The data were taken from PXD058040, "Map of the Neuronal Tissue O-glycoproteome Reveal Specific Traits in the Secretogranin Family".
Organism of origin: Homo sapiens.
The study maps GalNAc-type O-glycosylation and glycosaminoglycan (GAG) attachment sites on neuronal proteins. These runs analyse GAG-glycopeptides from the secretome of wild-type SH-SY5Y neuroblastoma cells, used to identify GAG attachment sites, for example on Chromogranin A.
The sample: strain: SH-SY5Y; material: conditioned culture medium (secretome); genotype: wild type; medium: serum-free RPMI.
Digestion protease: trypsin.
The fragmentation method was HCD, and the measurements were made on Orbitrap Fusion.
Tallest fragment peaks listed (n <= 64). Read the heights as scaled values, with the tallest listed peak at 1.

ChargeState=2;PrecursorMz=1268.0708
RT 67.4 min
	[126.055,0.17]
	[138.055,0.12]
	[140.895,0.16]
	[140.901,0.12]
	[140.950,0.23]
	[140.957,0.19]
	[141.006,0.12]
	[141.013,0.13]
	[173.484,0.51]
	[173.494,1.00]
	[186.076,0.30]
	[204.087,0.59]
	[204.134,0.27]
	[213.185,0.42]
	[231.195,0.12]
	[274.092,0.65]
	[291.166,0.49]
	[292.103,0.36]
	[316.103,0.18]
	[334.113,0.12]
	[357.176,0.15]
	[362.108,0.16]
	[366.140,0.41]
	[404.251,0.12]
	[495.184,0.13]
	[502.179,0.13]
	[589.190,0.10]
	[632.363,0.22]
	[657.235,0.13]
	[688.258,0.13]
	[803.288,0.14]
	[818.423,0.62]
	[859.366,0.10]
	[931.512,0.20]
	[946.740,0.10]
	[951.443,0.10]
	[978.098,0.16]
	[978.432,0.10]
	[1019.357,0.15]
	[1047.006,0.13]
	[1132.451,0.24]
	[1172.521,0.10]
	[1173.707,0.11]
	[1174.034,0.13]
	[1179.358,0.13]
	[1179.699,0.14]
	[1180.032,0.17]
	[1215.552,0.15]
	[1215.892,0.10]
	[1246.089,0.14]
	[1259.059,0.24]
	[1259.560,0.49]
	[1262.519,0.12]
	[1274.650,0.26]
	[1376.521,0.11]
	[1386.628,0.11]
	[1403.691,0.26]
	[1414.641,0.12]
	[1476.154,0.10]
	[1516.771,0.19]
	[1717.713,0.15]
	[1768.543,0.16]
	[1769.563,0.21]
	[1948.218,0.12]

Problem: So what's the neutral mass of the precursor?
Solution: The value is 2534.127 Da, the product of (m/z − 1.00728) and 2.

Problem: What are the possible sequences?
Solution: AADEDWDSELEDDLLGEDLLSGK
Confidence: confident

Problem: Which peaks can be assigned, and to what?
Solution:
mz,ion
204.134,y2
291.166,y3
404.251,y4
502.179,b5
632.363,y6
688.258,b6
803.288,b7
818.423,y8
931.512,y9
1019.357,b9
1132.451,b10
1259.059,parent-H2O++
1259.560,parent-NH3++
1274.650,y12
1376.521,b12
1403.691,y13
1516.771,y14
1717.713,b15

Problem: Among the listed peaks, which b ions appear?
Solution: b5, b6, b7, b9, b10, b12 and b15.

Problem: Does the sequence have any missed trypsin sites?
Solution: Zero missed sites.

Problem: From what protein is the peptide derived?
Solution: RNA-binding protein 33 (RBM33, Q96EV2), residues 34 to 56.